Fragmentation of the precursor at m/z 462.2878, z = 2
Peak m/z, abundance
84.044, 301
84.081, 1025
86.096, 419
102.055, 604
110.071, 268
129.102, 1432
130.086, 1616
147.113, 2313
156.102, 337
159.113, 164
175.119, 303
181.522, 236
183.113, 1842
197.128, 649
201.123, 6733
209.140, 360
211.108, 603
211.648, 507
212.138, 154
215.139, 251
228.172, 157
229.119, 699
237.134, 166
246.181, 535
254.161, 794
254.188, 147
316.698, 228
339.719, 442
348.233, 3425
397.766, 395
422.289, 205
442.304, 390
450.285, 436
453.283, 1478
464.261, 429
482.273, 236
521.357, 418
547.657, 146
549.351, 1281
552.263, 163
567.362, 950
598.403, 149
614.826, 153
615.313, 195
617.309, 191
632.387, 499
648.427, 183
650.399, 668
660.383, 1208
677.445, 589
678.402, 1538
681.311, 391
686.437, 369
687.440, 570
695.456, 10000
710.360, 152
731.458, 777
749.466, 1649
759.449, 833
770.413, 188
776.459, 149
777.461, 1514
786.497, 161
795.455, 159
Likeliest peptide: EVPRPVVK
Confidence: 99%
Molecular formula: C42H74N12O11
Precursor error: +1.1 ppm
Bond coverage: 6 of 7
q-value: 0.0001
Observed mass: 922.561 Da
Ion assignments: 84.04 = immonium E-H2O, 84.08 = immonium K-NH3, 102.06 = a1, 129.10 = y1-H2O, 130.09 = y1-NH3, 147.11 = y1, 197.13 = VP internal, 201.12 = a2, 211.11 = b2-H2O, 228.17 = y2-H2O, 229.12 = b2, 246.18 = y2, 254.16 = PR internal, 339.72 = y6-NH3(2+), 348.23 = y6(2+), 397.77 = y7(2+), 442.30 = y4, 450.29 = VPRP internal, 453.28 = prec-H2O(2+), 464.26 = b4-H2O, 482.27 = b4, 549.35 = PRPVV internal, 598.40 = y5, 660.38 = b6-H2O, 695.46 = y6, 749.47 = a7, 759.45 = b7-H2O, 777.46 = b7

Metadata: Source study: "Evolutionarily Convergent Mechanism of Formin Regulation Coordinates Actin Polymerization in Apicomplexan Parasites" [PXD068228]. The sample derives from Toxoplasma gondii ME49. Experimental condition: strain: ME49; extract: in-gel tryptic digest. Peptides were generated by digestion with trypsin. Source instrument: Orbitrap Eclipse.